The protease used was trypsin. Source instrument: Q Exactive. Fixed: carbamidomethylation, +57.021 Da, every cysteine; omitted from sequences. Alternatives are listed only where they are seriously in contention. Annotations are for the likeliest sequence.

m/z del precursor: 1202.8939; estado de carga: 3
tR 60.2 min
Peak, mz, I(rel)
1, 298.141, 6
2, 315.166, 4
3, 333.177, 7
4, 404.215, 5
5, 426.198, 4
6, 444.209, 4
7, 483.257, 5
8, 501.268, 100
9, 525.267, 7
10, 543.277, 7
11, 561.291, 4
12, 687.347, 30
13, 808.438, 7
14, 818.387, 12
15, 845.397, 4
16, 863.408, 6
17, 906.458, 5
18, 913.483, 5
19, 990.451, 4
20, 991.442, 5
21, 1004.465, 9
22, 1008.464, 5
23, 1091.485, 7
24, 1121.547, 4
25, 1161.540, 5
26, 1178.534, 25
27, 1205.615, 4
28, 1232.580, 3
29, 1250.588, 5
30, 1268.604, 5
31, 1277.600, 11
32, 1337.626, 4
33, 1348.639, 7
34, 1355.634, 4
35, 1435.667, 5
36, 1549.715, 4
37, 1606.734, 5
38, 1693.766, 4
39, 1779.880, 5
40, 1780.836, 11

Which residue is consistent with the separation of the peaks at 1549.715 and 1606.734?
The interval measures 57.019 and matches glycine (G), residue mass 57.021.

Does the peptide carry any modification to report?
No, none.

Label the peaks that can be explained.
298.141 -> int. PAE; 315.166 -> y3-18; 333.177 -> y3; 404.215 -> y4; 444.209 -> b5-18; 483.257 -> y5-18; 501.268 -> y5; 543.277 -> b6-18; 561.291 -> b6; 687.347 -> y6; 818.387 -> y7; 845.397 -> b9-18; 863.408 -> b9; 1004.465 -> y8; 1008.464 -> b10-18; 1121.547 -> b11-18; 1178.534 -> y10; 1250.588 -> b12-18; 1268.604 -> b12; 1277.600 -> y11; 1337.626 -> b13-18; 1348.639 -> y12; 1355.634 -> b13; 1435.667 -> y13; 1549.715 -> y14; 1606.734 -> y15; 1693.766 -> y16

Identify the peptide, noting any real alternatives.
ATTSTVSNTYLESPTTTASSGNSAVSSWMWPAEGK (prob. 99%)

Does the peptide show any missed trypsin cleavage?
None were missed.